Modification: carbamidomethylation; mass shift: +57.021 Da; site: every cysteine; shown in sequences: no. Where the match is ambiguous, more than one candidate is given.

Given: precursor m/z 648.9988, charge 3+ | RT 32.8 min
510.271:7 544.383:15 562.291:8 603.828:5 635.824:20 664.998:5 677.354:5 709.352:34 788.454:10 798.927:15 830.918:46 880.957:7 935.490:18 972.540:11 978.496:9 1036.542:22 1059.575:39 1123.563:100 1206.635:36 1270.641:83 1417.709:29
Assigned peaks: y5 (544.383), y7 +ED (788.454), y8 +M[Oxidation] (935.490), y9 +T (1036.542), y10 +S (1123.563), y10++ (562.291), y11 +F (1270.641), y11++ (635.824), y12 +F (1417.709), y12++ (709.352), y15++ +GSV (830.918), y9-CH4SO (972.540), y10-CH4SO (1059.575), y11-CH4SO (1206.635), y11-CH4SO++ (603.828), y12-CH4SO++ (677.354), b6-H2O (510.271)
Proposed sequence: NAVGSVFFSTM[Oxidation]EDGKIVK
Conf.: strong
PTMs: oxidation on M11
Molecular formula: C86H137N21O28S
Monoisotopic mass: 1943.9663 Da
Explained intensity: 93%
Cleavages seen: 8 of 17
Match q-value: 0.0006
Organism: Arabidopsis thaliana
Precursor neutral mass: 1943.975 Da

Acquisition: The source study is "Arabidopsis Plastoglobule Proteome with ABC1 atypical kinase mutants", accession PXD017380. The sample analysed here came from Arabidopsis thaliana. Conditions of this sample: strain: Col-0; time: 2.5 weeks growth; medium: soil, 16 hour photoperiod. Proteins were subjected to digestion with trypsin. Note that the instrument was Q Exactive.